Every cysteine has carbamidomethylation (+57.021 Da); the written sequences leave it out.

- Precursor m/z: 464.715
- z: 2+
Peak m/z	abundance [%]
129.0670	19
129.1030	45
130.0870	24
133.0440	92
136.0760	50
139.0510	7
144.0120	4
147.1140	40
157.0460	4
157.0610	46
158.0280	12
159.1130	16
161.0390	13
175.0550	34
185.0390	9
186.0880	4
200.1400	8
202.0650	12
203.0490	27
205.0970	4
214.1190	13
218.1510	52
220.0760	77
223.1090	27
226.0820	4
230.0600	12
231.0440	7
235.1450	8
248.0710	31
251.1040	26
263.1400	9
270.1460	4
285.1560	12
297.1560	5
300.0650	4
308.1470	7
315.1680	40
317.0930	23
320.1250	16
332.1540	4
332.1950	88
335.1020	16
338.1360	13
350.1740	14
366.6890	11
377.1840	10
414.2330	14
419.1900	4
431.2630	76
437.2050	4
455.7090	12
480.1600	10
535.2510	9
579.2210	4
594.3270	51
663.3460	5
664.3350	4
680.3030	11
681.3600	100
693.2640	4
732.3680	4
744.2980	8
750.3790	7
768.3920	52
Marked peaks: 147.1140 (y(1)), 218.1510 (y(2)), 332.1950 (y(3)), 431.2630 (y(4)), 594.3270 (y(5)), 681.3600 (y(6)), 768.3920 (y(7)), 248.0710 (b(2)), 335.1020 (b(3)), 129.1030 (y(1)-18), 130.0870 (y(1)-17), 200.1400 (y(2)-18), 315.1680 (y(3)-17), 414.2330 (y(4)-17), 663.3460 (y(6)-18), 664.3350 (y(6)-17), 750.3790 (y(7)-18), 230.0600 (b(2)-18), 317.0930 (b(3)-18), 480.1600 (b(4)-18), 579.2210 (b(5)-18), 693.2640 (b(6)-18), 133.0440 (a(1)), 220.0760 (a(2)), 455.7090 (p-18^2+), 186.0880 (int NA), 214.1190 (int VN), 223.1090 (int SY-28), 235.1450 (int YV-28), 251.1040 (int SY), 263.1400 (int YV), 285.1560 (int VNA), 320.1250 (int SSY-18), 338.1360 (int SSY), 350.1740 (int SYV), 377.1840 (int YVN), 437.2050 (int SSYV), 136.0760 (imm Y)
Ranking:
  CSSYVNAK (high)
Theoretical neutral mass: 927.4120 Da
Intensity explained: 79%
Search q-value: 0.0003
Observed mass: 927.415 Da
Residues whose order the peaks leave open: none

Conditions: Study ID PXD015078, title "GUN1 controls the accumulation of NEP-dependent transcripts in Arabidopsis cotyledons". Sample origin: Arabidopsis thaliana. Experimental condition: strain: Col-0; genotype: wild type; material: seedlings (cotyledons); treatment: lincomycin; time: 6 days after sowing; extract: soluble protein fraction. Digestion protease: trypsin. The mass spectrometer used for acquisition was Q Exactive.